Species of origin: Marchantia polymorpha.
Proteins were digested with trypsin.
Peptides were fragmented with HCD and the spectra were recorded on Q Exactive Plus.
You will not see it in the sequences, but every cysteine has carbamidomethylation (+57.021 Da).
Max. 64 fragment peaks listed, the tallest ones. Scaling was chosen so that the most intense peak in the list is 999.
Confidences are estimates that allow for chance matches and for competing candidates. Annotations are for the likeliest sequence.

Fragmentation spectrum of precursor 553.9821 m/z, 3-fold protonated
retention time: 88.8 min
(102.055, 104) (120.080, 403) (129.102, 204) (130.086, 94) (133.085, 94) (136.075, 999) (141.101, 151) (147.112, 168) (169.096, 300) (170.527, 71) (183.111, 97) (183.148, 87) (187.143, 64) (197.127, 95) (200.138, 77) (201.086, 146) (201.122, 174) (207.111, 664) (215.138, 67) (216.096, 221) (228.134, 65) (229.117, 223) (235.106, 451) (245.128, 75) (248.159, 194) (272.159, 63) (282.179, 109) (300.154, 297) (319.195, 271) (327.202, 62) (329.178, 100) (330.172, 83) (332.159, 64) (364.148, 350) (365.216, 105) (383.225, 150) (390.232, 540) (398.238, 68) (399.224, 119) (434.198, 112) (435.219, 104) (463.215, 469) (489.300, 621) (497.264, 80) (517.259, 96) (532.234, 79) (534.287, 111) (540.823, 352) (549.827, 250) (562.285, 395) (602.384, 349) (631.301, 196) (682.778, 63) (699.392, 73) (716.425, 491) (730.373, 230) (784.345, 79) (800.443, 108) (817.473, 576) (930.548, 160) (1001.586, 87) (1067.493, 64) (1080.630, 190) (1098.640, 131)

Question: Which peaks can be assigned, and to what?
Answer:
147.112 y1
248.159 y2
319.195 y3
390.232 y4
489.300 y5
602.384 y6
716.425 y7
817.473 y8
930.548 y9
1001.586 y10
1098.640 y11
549.827 y11(2+)
235.106 b2
364.148 b3
463.215 b4
562.285 b5
730.373 b7
129.102 y1-H2O
130.086 y1-NH3
699.392 y7-NH3
800.443 y8-NH3
1080.630 y11-H2O
540.823 y11-H2O(2+)
207.111 a2
435.219 a4
534.287 a5
141.101 internal-PA-CO
169.096 internal-PA
187.143 internal-LT-CO
197.127 internal-VP
200.138 internal-NL-CO
201.086 internal-AE
201.122 internal-EV-CO
215.138 internal-LT
216.096 internal-TN
228.134 internal-NL
229.117 internal-EV
282.179 internal-PAL
300.154 internal-AEV
327.202 internal-NLV
329.178 internal-LTN
383.225 internal-PALT
398.238 internal-NLVA
399.224 internal-AEVV
102.055 imm. E
136.075 imm. Y

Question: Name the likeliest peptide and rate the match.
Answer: YAEVVPALTNLVAATK
Posterior probability: 0.99

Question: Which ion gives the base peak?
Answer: m/z 136.075 is identified as imm. Y, representing the immonium ion of tyrosine.

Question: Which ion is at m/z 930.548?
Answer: Peak m/z 930.548 -> y9: the last 9 residues (LTNLVAATK), charge 1+.